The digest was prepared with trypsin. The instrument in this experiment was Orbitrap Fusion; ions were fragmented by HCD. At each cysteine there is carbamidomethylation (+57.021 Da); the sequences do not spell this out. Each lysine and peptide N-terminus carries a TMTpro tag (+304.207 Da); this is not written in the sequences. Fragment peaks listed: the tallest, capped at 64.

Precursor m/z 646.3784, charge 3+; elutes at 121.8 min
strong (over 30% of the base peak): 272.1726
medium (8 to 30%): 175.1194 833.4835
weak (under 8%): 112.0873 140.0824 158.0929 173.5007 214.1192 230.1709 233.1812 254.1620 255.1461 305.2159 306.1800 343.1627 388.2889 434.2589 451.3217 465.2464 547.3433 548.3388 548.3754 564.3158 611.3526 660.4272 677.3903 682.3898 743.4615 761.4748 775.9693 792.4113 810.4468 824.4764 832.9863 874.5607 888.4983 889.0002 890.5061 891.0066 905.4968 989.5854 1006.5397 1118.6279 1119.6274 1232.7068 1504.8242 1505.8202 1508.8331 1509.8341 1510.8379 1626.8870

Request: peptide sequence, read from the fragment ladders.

Precursor (3+) at m/z 646.3784: neutral mass 1936.113 Da.

Reading from the N-terminal end, the b series starts at a proton (1.007):
b1 434.2589: +433.2516 = E with the terminal +304.21
b2 547.3433: +113.0844 = L/I
b3 660.4272: +113.0839 = L/I
b4 761.4748: +101.0476 = T
b5 874.5607: +113.0859 = L/I
b6 989.5854: +115.0247 = D
b7 1118.6279: +129.0425 = E
Between the last b ion and the whole peptide (MH+ - H2O): 800.48 = a gap, not read here

What the steps support is ELLTLDE(800.48 Da); they leave the rest open. I and L are not distinguished.

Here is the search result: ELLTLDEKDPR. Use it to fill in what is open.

Gap 800.48 -> K(tmtpro)DPR (800.483)
Whole peptide: calculated 1936.113 Da, measured 1936.113.

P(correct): 99%
Fragment annotation:
imm R-NH3: 112.0873
y1-NH3: 158.0929
y1: 175.1194
y2-H2O: 254.1620
y2-NH3: 255.1461
y2: 272.1726
tag ion: 305.2159
b1: 434.2589
b2: 547.3433
internal KD: 548.3388
b3: 660.4272
b4-H2O: 743.4615
b4: 761.4748
b8²⁺: 775.9693
internal DEKD: 792.4113
b9-H2O²⁺: 824.4764
b9²⁺: 833.4835
b5: 874.5607
b6: 989.5854
b7: 1118.6279
b7 isotope: 1119.6274